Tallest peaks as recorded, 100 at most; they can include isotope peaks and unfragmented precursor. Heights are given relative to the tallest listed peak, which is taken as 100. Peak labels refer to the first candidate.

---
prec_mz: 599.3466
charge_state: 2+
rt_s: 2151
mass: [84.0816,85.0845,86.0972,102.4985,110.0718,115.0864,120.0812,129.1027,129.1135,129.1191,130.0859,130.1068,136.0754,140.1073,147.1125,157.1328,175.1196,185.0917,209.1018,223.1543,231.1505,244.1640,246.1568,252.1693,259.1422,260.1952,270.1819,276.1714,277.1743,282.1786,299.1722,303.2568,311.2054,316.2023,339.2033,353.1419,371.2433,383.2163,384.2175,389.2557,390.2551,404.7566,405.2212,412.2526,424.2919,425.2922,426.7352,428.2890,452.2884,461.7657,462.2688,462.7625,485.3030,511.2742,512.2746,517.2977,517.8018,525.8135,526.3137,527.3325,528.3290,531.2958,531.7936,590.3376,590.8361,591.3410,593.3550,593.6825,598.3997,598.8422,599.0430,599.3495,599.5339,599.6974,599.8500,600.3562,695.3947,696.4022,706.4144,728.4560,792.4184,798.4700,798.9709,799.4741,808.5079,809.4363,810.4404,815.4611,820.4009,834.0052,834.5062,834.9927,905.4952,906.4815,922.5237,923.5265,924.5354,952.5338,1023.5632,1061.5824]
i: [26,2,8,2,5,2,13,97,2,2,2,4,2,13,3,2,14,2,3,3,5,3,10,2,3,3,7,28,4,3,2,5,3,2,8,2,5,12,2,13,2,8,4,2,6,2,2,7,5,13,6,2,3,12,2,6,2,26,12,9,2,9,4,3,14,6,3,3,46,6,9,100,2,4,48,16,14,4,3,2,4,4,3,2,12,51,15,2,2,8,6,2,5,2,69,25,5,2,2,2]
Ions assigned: Imm-K-NH3 = 84.0816, Imm-K-NH3 M+1 = 85.0845, Imm-L/I = 86.0972, Imm-H = 110.0718, Imm-F = 120.0812, Imm-R = 129.1135, y1 = 175.1196, int HA = 209.1018, y2 = 246.1568, b2-NH3 = 259.1422, b2 = 276.1714, b2 M+1 = 277.1743, int NK[Propionyl] = 299.1722, b3-H2O = 371.2433, y3 = 383.2163, y3 M+1 = 384.2175, b3 = 389.2557, b3 M+1 = 390.2551, y6^2 = 405.2212, y7^2 = 461.7657, y7^2 M+1 = 462.2688, y4 = 511.2742, y4 M+1 = 512.2746, y8-NH3^2 = 517.2977, y8-NH3^2 M+1 = 517.8018, y8^2 = 525.8135, y8^2 M+1 = 526.3137, prec-H2O^2 = 590.3376, prec-NH3^2 = 590.8361, prec-NH3^2 M+1 = 591.3410, prec^2 = 599.3495, prec^2 M+1 = 599.8500, prec^2 M+2 = 600.3562, y5 = 695.3947, y5 M+1 = 696.4022, y6-NH3 = 792.4184, y6 = 809.4363, y6 M+1 = 810.4404, y7-NH3 = 905.4952, y7 = 922.5237, y7 M+1 = 923.5265, y7 M+2 = 924.5354, b7 = 952.5338
Likeliest peptide: FKINK[Propionyl]QHAR (90%)
Theoretical neutral mass: 1196.6778 Da
Precursor error: +0.7 ppm

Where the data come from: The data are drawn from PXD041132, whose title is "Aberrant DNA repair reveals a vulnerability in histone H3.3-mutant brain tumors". organism=Homo sapiens. Sample conditions: strain: U2OS; material: cells (histone gel bands from total extract). Enzyme used for proteolysis: trypsin. Instrument = Q Exactive HF; fragmentation = HCD.